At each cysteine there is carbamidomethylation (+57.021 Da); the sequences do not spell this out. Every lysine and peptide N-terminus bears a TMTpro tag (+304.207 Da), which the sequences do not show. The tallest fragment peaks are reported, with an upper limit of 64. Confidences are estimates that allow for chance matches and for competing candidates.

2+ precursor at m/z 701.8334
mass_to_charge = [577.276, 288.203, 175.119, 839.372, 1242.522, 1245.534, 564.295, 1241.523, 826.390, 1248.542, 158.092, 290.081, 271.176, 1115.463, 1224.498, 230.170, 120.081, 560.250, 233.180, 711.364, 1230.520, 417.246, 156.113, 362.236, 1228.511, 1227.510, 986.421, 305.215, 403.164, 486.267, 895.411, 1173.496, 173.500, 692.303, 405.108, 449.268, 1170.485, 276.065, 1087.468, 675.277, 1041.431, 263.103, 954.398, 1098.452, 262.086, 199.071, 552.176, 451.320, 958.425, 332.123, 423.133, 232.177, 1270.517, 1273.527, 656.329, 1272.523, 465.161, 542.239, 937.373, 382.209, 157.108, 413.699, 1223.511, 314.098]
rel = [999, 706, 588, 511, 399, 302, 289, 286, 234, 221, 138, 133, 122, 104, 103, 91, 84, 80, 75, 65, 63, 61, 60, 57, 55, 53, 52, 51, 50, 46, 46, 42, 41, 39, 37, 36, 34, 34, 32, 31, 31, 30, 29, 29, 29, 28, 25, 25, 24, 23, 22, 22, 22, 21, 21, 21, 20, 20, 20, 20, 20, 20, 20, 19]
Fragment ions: y1 (175.119), y2 (288.203), y3 (417.246), y4 (577.276), y5 (692.303), y6 (839.372), y7 (954.398), y8 (1041.431), b1 (362.236), b2 (449.268), b3 (564.295), b4 (711.364), b5 (826.390), b6 (986.421), b7 (1115.463), y1-H2O (157.108), y1-NH3 (158.092), y2-NH3 (271.176), y4-NH3 (560.250), y5-NH3 (675.277), y7-NH3 (937.373), a6 (958.425), a7 (1087.468), int(CE-CO) (262.086), int(DF) (263.103), int(DC) (276.065), int(CE) (290.081), int(CEL) (403.164), int(DCE) (405.108), int(FDC) (423.133), int(SDFD) (465.161), int(FDCE) (552.176), immonium F (120.081), intact tag (305.215)
Proposed sequence: GSDFDCELR
Estimated probability: 0.99
Could also be: none found
Modifications: only the fixed ones
Error: +0.2 ppm
Intensity explained: 68%
Bond coverage: 8 of 8
Observed mass: 1401.652 Da

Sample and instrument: This one is from Rattus norvegicus. Enzyme used for proteolysis: trypsin. Which instrument and fragmentation? Orbitrap Fusion and HCD.